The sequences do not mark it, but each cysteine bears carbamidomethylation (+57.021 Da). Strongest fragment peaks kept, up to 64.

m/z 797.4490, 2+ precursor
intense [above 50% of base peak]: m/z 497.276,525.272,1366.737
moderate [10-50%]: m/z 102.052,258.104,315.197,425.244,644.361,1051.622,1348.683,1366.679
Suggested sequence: KVSQALDILTYTNK, 0.60; alternatively another sequence or form, 0.40
Ions assigned: b3 315.197, b4-H2O 425.244, b5-NH3 497.276, y4 525.272, b10-H2O 1051.622, y12 1366.737

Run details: Origin (species): Escherichia coli. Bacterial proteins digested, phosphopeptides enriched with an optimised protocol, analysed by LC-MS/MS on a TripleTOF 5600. The enzyme used for digestion was trypsin. The peptides were measured on TripleTOF 5600.